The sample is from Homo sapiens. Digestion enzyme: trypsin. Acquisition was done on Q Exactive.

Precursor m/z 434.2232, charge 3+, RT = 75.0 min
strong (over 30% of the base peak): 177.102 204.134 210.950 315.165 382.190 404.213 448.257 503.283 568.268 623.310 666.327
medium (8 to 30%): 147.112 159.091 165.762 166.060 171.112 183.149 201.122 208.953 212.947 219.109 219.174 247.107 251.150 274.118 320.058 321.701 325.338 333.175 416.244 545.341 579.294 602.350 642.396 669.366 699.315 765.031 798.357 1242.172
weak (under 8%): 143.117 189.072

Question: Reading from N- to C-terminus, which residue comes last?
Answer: K, that is, lysine.

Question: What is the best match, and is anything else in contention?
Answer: MLHWMVVAEGK (confidence 0.99)

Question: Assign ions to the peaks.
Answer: {"147.112": "y1", "159.091": "W immonium", "204.134": "y2", "315.165": "y3-H2O", "333.175": "y3", "382.190": "b3", "404.213": "y4", "503.283": "y5", "568.268": "b4", "602.350": "y6", "699.315": "b5"}

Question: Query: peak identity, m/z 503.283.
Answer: The peak at m/z 503.283 comes from y5, that is, the last 5 residues (VAEGK), charge 1+.

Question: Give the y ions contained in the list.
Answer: y1, y2, y3, y4, y5 and y6.